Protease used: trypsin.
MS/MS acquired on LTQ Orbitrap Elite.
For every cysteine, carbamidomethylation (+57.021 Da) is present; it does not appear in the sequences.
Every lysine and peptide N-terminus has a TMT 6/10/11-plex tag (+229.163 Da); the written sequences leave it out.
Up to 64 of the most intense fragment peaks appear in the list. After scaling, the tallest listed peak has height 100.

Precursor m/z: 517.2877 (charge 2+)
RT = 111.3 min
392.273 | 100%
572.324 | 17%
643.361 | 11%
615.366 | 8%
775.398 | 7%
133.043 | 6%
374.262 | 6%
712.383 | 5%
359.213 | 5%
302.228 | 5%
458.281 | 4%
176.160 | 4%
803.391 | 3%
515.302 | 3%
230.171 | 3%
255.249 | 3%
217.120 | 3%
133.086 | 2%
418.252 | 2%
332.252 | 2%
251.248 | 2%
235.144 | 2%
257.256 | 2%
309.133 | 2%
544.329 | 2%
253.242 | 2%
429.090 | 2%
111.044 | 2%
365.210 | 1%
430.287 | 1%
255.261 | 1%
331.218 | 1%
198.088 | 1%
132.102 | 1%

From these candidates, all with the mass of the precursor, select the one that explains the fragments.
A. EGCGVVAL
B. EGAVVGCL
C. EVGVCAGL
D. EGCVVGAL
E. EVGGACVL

E
Tally of matched b and y ions: 2 for A, 2 for B, 4 for C, 2 for D and 7 for E.

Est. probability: 0.90
What each peak is:
y1	132.102
imm. C(cam)	133.043
cleaved tag	230.171
a1	331.218
b1	359.213
a2	430.287
b2	458.281
b3	515.302
a4	544.329
b4	572.324
a5	615.366
b5	643.361
a6	775.398
b6	803.391